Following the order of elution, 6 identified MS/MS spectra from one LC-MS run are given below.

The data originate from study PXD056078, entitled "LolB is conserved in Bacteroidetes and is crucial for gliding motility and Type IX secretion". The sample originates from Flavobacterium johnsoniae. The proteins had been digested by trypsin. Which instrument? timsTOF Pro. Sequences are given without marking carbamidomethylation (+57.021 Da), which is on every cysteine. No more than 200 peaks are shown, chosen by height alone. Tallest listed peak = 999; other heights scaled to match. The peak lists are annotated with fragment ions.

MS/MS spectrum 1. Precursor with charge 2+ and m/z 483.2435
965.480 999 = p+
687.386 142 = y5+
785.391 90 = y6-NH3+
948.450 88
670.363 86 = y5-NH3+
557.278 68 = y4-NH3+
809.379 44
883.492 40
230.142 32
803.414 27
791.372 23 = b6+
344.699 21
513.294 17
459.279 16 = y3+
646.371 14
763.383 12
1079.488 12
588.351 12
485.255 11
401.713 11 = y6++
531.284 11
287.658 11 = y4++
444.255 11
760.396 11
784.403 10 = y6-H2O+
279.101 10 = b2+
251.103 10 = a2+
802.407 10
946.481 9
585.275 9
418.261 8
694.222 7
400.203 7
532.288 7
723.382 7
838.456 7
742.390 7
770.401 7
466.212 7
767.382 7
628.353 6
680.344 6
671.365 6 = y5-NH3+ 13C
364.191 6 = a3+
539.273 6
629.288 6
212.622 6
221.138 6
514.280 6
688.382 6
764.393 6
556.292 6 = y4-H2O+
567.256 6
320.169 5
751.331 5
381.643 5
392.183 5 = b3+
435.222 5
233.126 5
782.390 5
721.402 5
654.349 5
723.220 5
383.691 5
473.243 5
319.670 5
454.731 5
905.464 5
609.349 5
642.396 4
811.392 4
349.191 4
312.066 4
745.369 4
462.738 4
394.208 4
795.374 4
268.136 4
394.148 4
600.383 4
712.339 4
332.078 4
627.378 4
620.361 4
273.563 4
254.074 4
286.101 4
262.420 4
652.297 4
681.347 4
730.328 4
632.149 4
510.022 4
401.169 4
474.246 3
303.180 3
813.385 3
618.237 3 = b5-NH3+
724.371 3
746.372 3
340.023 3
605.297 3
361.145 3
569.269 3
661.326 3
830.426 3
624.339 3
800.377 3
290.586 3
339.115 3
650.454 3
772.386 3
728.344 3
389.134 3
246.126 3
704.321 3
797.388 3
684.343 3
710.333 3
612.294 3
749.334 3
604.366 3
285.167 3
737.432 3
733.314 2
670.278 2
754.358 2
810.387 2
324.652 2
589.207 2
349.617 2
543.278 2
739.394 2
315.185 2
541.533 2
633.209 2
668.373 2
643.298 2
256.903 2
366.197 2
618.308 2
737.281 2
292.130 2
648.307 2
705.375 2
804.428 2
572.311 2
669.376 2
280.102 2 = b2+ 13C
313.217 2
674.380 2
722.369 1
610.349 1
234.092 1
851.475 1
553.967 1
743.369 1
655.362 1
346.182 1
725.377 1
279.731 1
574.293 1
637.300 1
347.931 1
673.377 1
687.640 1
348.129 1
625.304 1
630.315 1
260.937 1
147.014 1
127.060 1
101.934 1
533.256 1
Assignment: YDLDQRR - confident
Elemental formula: C40H64N14O14

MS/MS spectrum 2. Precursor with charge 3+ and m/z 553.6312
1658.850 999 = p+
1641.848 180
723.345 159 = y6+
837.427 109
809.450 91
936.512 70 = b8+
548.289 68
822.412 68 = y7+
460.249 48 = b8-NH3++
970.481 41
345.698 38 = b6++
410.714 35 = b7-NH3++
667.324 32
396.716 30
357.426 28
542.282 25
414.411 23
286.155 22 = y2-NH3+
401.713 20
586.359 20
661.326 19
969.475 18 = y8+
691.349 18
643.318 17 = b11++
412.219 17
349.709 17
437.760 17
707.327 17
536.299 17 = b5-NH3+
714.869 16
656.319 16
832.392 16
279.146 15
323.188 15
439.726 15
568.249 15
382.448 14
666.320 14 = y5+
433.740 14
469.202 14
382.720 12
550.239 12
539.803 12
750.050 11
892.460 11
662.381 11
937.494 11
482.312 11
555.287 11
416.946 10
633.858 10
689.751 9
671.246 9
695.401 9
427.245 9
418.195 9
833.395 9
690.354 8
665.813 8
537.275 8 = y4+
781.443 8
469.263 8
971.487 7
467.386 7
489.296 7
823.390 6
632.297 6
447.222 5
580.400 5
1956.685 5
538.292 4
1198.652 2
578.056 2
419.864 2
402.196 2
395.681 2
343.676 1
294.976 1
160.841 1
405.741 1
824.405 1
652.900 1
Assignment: GRKPNHFVGEYAQR - fairly confident
Elemental formula: C73H111N25O20

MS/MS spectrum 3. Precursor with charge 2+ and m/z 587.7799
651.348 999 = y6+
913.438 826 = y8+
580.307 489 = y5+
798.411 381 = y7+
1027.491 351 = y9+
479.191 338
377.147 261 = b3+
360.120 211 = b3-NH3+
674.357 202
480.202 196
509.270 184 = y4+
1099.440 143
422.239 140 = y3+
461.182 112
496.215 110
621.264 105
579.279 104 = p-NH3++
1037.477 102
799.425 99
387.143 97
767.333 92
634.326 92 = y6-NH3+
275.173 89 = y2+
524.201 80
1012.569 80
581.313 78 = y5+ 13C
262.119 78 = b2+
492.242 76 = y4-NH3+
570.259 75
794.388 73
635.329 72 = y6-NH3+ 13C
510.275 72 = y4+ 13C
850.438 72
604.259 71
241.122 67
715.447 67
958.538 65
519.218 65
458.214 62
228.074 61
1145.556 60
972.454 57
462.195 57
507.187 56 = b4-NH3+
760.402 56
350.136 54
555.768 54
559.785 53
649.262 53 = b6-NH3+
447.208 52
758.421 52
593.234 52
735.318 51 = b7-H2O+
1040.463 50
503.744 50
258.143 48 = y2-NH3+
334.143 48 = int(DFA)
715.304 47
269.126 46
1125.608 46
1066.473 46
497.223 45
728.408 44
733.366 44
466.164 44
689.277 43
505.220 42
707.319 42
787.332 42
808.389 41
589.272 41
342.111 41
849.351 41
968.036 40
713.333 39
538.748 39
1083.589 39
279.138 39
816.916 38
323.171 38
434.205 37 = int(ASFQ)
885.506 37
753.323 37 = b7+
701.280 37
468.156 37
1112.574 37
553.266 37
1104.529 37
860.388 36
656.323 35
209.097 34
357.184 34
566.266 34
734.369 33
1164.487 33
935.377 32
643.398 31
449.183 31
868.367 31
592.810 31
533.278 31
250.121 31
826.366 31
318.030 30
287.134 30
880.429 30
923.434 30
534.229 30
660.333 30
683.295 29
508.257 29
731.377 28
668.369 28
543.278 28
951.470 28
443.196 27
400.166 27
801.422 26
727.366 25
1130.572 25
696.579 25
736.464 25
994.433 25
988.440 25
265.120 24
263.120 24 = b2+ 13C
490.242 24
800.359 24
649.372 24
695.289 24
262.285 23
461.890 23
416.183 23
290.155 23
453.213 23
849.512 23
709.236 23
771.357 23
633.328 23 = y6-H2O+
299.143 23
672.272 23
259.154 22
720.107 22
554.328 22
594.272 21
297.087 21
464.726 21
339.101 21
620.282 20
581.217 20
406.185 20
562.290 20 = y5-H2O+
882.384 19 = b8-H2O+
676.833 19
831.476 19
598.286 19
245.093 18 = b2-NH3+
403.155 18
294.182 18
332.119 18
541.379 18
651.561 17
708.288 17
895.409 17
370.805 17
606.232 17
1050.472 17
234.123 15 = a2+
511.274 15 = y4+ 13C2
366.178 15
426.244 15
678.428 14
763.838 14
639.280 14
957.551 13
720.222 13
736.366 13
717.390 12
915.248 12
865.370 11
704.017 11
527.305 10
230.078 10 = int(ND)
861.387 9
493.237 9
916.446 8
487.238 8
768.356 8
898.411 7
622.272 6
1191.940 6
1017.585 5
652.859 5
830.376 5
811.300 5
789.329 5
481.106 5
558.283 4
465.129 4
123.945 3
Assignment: FNDFAASFQK - confident
Elemental formula: C55H75N13O16

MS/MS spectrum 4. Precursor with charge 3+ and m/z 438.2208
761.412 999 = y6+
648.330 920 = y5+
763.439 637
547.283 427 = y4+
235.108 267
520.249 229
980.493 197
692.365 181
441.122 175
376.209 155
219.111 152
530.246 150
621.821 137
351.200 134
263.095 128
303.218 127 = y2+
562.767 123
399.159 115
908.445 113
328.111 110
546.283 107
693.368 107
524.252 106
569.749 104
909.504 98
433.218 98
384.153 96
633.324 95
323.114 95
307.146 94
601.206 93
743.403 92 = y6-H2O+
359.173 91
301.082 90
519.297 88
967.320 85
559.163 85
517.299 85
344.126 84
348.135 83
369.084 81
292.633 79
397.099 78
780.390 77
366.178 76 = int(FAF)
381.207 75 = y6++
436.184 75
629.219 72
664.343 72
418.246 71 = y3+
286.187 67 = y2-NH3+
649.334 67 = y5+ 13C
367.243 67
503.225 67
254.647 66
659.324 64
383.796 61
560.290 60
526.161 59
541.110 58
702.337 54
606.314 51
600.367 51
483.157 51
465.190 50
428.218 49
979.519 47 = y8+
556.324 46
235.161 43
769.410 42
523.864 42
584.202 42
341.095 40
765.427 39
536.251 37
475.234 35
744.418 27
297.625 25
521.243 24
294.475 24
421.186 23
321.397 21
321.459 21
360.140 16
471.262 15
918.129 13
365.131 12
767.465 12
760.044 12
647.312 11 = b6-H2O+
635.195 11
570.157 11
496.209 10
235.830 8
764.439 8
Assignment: ADFAFLTEDRK - confident
Elemental formula: C59H89N15O19

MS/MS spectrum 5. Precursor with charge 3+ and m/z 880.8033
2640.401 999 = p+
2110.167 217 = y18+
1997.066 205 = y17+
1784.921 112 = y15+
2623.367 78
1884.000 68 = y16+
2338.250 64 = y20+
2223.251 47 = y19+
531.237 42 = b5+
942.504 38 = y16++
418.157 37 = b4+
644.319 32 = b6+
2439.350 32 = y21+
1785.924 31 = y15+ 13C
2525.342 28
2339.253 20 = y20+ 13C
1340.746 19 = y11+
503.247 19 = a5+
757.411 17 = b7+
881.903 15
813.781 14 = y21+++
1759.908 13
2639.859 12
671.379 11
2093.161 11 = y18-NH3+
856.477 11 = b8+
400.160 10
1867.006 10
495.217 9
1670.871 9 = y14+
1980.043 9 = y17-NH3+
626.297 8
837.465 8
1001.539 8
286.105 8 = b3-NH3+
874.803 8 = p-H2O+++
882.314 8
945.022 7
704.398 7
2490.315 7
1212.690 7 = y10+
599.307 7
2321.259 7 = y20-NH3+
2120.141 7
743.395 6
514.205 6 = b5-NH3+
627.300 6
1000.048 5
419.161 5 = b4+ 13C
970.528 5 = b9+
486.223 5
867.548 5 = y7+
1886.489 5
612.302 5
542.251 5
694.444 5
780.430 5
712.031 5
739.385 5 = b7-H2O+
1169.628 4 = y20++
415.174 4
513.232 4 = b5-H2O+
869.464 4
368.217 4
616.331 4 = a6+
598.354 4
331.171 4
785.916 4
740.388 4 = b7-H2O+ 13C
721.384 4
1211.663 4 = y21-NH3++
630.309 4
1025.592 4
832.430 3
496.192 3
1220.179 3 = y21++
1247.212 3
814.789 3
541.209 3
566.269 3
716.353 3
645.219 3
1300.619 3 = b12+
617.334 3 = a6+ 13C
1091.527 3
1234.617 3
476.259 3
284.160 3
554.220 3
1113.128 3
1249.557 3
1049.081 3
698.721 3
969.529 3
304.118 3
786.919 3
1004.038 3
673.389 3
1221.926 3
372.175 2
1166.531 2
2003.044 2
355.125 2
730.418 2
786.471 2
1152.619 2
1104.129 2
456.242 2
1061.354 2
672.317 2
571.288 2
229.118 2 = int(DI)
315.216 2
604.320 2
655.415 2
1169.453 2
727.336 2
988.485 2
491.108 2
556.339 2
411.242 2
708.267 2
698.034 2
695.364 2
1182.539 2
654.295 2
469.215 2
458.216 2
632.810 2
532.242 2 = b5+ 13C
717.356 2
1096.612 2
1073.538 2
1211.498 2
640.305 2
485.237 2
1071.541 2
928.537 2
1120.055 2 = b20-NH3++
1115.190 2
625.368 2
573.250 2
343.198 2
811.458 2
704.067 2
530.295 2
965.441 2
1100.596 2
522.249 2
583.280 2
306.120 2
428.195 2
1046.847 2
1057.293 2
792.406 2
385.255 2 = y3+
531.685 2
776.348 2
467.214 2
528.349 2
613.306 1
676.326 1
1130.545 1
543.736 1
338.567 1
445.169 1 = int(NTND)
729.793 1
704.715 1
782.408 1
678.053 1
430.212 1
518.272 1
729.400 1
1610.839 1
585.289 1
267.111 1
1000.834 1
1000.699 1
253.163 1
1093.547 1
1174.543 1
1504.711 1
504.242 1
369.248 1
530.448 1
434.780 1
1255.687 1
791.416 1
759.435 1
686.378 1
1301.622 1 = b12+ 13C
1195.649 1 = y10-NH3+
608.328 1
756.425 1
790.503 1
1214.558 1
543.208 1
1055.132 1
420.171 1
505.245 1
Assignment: NSTDIILVNTNDKTEDRVNLPIR - fairly confident
Elemental formula: C111H190N34O40

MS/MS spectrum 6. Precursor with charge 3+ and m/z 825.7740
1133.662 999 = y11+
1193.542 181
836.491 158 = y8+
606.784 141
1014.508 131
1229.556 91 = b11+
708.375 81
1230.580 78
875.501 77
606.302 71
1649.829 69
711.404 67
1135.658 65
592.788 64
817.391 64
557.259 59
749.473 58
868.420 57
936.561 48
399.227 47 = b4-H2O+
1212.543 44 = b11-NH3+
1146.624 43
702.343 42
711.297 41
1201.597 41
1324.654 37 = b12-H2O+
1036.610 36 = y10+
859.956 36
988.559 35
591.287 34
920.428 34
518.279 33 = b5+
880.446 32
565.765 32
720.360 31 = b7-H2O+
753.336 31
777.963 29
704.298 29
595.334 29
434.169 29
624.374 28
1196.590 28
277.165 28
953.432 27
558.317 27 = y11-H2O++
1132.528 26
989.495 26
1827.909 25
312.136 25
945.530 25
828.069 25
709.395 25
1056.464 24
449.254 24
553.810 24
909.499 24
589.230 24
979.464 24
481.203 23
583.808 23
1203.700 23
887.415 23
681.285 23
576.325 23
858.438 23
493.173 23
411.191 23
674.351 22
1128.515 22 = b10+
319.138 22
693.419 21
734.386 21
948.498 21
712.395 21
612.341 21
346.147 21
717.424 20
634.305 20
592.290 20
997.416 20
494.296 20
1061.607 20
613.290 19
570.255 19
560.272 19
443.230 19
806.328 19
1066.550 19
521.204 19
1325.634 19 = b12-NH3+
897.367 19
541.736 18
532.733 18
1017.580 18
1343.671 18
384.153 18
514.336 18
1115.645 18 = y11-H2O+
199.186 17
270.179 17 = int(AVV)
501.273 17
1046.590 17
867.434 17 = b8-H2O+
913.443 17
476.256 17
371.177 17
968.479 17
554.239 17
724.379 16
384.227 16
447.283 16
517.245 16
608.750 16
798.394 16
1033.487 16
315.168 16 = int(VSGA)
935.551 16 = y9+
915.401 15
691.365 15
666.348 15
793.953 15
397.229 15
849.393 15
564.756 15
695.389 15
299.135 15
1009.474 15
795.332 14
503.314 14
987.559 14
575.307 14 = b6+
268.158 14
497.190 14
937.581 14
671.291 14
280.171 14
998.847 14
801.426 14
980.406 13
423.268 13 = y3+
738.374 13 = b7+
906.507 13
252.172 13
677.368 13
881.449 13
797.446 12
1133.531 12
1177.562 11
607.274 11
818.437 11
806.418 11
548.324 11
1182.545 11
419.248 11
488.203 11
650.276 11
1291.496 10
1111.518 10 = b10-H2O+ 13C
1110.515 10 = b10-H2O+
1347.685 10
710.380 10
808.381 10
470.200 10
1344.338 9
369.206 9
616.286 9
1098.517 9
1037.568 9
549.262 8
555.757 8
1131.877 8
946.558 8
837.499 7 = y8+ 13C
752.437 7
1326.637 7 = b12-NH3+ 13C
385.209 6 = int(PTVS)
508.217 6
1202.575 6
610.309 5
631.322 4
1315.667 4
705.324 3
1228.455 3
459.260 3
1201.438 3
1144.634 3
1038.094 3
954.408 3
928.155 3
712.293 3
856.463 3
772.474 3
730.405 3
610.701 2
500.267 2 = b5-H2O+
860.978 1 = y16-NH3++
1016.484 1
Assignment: LTTTTGYFENTIPTVSGAVVYIK - fairly confident
Elemental formula: C114H179N25O36